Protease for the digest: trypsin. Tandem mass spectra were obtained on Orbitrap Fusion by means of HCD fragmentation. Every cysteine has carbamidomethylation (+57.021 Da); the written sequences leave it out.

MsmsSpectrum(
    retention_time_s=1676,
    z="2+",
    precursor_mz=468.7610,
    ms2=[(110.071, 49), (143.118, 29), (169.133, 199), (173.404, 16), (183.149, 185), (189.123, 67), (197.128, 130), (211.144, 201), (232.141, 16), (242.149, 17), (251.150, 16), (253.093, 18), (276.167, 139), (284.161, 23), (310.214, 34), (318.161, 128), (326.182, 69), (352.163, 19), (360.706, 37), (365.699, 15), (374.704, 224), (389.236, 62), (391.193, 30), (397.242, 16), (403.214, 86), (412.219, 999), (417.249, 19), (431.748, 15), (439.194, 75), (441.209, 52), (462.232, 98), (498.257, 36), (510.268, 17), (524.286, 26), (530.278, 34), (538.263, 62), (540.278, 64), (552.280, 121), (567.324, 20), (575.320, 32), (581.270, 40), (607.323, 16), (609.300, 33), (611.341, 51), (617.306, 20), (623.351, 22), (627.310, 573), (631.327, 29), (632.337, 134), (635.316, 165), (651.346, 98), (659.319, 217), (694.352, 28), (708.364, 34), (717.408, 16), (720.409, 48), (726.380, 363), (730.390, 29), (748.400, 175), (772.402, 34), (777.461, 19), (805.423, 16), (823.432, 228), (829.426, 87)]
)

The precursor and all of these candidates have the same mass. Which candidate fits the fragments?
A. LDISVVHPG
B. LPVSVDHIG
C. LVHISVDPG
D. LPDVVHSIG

Choice B (LPVSVDHIG). Matched fragment ions of the b and y series: 2 for A, 14 for B, 2 for C and 8 for D.

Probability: 0.99
Peak assignments: Imm-H at 110.071 | internal-PV-CO at 169.133 | a2 at 183.149 | y2 at 189.123 | internal-PV at 197.128 | b2 at 211.144 | internal-HI at 251.150 | internal-DH at 253.093 | internal-PVS at 284.161 | b3 at 310.214 | y3 at 326.182 | internal-VDH at 352.163 | b7-H2O++ at 365.699 | b7++ at 374.704 | b4 at 397.242 | y8-H2O++ at 403.214 | y8++ at 412.219 | internal-SVDH at 439.194 | y4 at 441.209 | internal-PVSVD at 498.257 | y5 at 540.278 | y6-H2O at 609.300 | b6 at 611.341 | y6 at 627.310 | internal-PVSVDH at 635.316 | y7-H2O at 708.364 | a7 at 720.409 | y7 at 726.380 | b7-H2O at 730.390 | b7 at 748.400 | y8-H2O at 805.423 | y8 at 823.432